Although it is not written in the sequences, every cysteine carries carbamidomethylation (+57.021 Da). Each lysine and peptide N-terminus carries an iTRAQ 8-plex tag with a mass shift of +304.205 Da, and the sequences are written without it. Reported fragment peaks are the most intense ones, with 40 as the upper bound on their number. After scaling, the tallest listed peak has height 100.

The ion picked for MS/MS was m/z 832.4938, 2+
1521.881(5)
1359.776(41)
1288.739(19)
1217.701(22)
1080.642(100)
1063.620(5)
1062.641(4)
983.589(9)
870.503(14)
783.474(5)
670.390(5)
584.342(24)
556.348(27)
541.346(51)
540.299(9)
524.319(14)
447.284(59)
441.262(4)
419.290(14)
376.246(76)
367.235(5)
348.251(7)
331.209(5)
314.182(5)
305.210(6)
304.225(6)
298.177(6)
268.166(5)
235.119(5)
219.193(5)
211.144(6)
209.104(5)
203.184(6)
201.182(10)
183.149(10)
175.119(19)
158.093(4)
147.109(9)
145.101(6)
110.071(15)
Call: AAHPLSIEPIGVR
Estimated probability: 0.99
Next best: n/a
Calculated monoisotopic mass: 1662.9724 Da
Matched intensity: 86%
Backbone bonds with an ion: 10 of 12
Organism: Capra hircus
Precursor neutral mass: 1662.973 Da
Order not shown by the fragments: P9-I10, G11-V12
Assigned peaks:
1521.881(5) <n/a>
1359.776(41) <n/a>
1288.739(19) <y12>
1217.701(22) <y11>
1080.642(100) <y10>
1063.620(5) <y10-17>
1062.641(4) <y10-18>
983.589(9) <y9>
870.503(14) <y8>
783.474(5) <y7>
670.390(5) <y6>
584.342(24) <b3>
556.348(27) <a3>
541.346(51) <y5>
540.299(9) <int. PLSIE>
524.319(14) <y5-17>
447.284(59) <b2>
441.262(4) <b6^2+>
419.290(14) <a2>
376.246(76) <b1>
367.235(5) <int. PIGV>
348.251(7) <a1>
331.209(5) <y3>
314.182(5) <y3-17>
305.210(6) <n/a>
304.225(6) <n/a>
298.177(6) <int. PLS>
268.166(5) <int. PIG>
235.119(5) <int. HP>
219.193(5) <n/a>
211.144(6) <int. PL>
209.104(5) <int. AH>
203.184(6) <n/a>
201.182(10) <n/a>
183.149(10) <int. PL-28>
175.119(19) <y1>
158.093(4) <y1-17>
147.109(9) <n/a>
145.101(6) <n/a>
110.071(15) <imm H>

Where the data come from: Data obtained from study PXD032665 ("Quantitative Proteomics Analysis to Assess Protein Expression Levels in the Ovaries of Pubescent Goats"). The sample was prepared from Capra hircus. Sample details: strain: Anhui white goat; material: ovary; itraq mix: prepubertal and pubertal ovaries. Digested with trypsin. Note that the instrument was Q Exactive HF.